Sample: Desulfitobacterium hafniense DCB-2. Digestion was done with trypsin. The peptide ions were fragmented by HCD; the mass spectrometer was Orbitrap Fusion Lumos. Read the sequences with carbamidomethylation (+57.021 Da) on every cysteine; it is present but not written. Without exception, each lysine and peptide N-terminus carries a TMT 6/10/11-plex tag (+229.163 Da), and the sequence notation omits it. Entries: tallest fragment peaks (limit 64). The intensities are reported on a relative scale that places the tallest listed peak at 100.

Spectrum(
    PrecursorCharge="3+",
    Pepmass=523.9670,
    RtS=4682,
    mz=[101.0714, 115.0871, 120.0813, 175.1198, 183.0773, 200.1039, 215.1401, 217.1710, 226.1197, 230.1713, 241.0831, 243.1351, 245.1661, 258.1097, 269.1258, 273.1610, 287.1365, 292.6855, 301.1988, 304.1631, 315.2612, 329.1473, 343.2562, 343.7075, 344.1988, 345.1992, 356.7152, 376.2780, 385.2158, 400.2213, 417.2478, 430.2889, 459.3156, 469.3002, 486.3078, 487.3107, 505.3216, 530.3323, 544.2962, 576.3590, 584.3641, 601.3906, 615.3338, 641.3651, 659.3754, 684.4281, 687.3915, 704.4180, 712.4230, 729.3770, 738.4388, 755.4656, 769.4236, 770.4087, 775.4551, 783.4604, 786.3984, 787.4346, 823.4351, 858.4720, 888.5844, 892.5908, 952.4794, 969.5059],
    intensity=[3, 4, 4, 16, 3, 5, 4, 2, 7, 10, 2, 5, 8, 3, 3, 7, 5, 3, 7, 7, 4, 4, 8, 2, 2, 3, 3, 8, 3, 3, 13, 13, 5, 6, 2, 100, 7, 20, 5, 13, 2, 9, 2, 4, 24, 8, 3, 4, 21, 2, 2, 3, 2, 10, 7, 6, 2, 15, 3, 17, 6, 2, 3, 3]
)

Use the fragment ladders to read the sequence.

The neutral mass is 1568.879 Da for the 3+ precursor at m/z 523.9670.

Here is the y series, read from the C-terminus and starting from water plus a proton (19.018):
y1 175.1198: +156.1020 = R
y2 304.1631: +129.0433 = E
y3 417.2478: +113.0847 = L/I
y4 530.3323: +113.0845 = L/I
y5 659.3754: +129.0431 = E
y6 787.4346: +128.0592 = Q
y7 858.4720: +71.0374 = A
MH+ minus the last y ion: 711.41 = a gap that this step does not resolve

Beginning at a proton (1.007), read the b ions from the N-terminus:
b1 343.2562: +342.2489 = L/I with the terminal +229.16
b2 430.2889: +87.0327 = S
b3 487.3107: +57.0218 = G
b4 584.3641: +97.0534 = P
b5 712.4230: +128.0589 = Q
b6 783.4604: +71.0374 = A

Spectrum assigned to LSGPQAQEIIER (calc. 1568.873 Da). Caveat: nothing in these steps tells L from I.

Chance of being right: 99%
Fragment assignments: 487.3107 = b3, 659.3754 = y5, 712.4230 = b5, 530.3323 = y4, 858.4720 = y7, 175.1198 = y1, 787.4346 = y6, 417.2478 = y3, 430.2889 = b2, 770.4087 = y6-17, 230.1713 = cleaved tag, 684.4281 = a5, 343.2562 = b1, 304.1631 = y2, 226.1197 = int. PQ, 783.4604 = b6, 469.3002 = b3-18, 200.1039 = int. QA, 459.3156 = a3, 287.1365 = y2-17, 243.1351 = int. EI, 329.1473 = int. AQE, 641.3651 = y5-18, 215.1401 = int. EI-28, 315.2612 = a1, 969.5059 = y8-17, 258.1097 = int. QE, 101.0714 = imm. Q, 755.4656 = a6, 385.2158 = y6-18(2+), 400.2213 = y3-17, 584.3641 = b4, 769.4236 = y6-18